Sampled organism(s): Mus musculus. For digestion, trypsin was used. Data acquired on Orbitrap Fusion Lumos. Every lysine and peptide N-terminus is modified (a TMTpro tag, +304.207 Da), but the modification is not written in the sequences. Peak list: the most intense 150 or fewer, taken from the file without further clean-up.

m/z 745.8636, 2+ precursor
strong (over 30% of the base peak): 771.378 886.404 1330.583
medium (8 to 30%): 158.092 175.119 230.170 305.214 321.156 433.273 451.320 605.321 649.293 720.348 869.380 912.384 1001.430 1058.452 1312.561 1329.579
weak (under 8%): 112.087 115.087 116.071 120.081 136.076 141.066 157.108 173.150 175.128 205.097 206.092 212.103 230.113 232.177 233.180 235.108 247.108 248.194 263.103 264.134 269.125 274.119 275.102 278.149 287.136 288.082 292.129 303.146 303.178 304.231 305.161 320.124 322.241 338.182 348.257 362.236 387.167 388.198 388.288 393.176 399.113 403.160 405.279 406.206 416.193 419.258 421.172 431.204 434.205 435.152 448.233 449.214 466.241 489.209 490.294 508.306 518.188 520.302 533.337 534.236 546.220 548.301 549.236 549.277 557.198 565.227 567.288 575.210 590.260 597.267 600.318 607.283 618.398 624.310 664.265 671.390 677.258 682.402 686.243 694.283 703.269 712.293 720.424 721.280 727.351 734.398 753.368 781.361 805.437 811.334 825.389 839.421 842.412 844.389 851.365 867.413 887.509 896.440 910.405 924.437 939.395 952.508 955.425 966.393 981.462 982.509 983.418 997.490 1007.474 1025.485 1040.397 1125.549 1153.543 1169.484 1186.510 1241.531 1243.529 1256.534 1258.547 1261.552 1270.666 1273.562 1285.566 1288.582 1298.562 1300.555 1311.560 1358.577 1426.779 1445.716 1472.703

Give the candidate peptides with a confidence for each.
QGN[Deamidated]DFGTQYR
Estimated probability: 0.99
Other possibilities: none found

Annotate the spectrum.
771.378 [y6]; 886.404 [y7]; 720.348 [b4]; 175.119 [y1]; 433.273 [b1]; 1058.452 [y9]; 1001.430 [y8]; 605.321 [b3]; 321.156 [y2-NH3]; 305.214 [tag ion]; 158.092 [y1-NH3]; 869.380 [y7-NH3]; 983.418 [y8-H2O]; 338.182 [y2]; 120.081 [Imm-F]; 405.279 [a1]; 624.310 [y5]; 136.076 [Imm-Y]; 924.437 [b6]; 466.241 [y3]; 867.413 [b5]; 490.294 [b2]; 1007.474 [b7-H2O]; 753.368 [y6-H2O]; 1025.485 [b7]; 269.125 [internal-GTQ-H2O]; 230.113 [internal-TQ]; 449.214 [y3-NH3]; 1153.543 [b8]; 434.205 [internal-FGTQ]; 567.288 [y4]; 607.283 [y5-NH3]; 287.136 [internal-GTQ]; 264.134 [internal-QY-CO]; 112.087 [Imm-R-NH3]; 421.172 [internal-DFGT]; 263.103 [internal-DF]; 288.082 [internal-GN[Deamidated]D]; 1125.549 [a8]; 205.097 [internal-FG]; 292.129 [internal-QY]; 157.108 [y1-H2O]; 549.277 [y4-H2O]; 839.421 [a5]; 997.490 [a7]; 435.152 [internal-GN[Deamidated]DF]; 320.124 [internal-DFG]; 235.108 [internal-DF-CO]; 448.233 [y3-H2O]; 212.103 [internal-TQ-H2O]; 896.440 [a6]; 393.176 [internal-TQY]